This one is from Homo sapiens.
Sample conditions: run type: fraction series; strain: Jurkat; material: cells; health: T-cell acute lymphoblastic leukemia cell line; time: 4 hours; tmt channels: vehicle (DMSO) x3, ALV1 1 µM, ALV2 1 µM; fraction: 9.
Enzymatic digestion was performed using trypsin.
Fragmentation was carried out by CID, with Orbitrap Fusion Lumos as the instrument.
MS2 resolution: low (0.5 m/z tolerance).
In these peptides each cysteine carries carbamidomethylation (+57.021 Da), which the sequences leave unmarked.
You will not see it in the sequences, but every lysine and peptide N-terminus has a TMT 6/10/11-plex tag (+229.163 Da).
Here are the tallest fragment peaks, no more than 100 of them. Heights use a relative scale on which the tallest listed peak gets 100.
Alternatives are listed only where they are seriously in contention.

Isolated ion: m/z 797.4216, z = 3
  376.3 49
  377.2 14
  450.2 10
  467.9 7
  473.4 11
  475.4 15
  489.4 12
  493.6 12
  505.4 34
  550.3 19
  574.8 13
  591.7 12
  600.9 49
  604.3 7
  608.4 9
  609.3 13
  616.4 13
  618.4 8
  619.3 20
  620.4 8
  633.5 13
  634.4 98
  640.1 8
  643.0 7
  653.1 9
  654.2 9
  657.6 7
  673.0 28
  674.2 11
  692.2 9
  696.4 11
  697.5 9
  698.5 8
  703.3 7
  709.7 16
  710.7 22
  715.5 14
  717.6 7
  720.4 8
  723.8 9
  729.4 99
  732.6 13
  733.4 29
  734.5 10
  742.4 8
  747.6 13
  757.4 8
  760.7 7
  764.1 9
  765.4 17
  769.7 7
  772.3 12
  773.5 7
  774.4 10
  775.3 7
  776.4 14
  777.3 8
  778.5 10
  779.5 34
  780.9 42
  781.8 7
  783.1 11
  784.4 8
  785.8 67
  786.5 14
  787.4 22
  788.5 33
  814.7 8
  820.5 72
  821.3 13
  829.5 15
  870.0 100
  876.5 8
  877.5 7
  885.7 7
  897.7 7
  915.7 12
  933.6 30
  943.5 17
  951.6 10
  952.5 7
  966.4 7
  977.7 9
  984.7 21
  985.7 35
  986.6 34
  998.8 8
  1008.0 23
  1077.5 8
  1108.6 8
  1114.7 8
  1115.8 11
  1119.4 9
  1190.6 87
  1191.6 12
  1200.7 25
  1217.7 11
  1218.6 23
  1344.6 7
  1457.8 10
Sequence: ITDDGADCLPGLLSVEEK
ID confidence: almost certain
Elemental formula: C97[13C]8H174N22[15N]2O36S
Calculated mass: 2389.2452 Da
Precursor mass error: -0.9 ppm
Intensity explained: 51%
Bond coverage: 9 of 17
Source protein: tRNA:m(4)X modification enzyme TRM13 homolog (TRMT13, Q9NUP7)
Organism: Homo sapiens
Neutral mass: 2389.243 Da
Annotation: y1 = 376.3 | y1 13C = 377.2 | y2 = 505.4 | y9++ = 600.9 | y3 = 634.4 | y10++ = 657.6 | b11++ = 673.0 | y4-H2O = 715.5 | b12-H2O++ = 720.4 | b12++ = 729.4 | y4 = 733.4 | y4 13C = 734.5 | a6 = 774.4 | b6-H2O = 784.4 | b13++ = 785.8 | y5 = 820.5 | y5 13C = 821.3 | b14++ = 829.5 | b15-H2O++ = 870.0 | y6 = 933.6 | b16++ = 943.5 | b17++ = 1008.0 | b8 = 1077.5 | b9 = 1190.6 | b9 13C = 1191.6 | y9 = 1200.7 | b11 = 1344.6 | b12 = 1457.8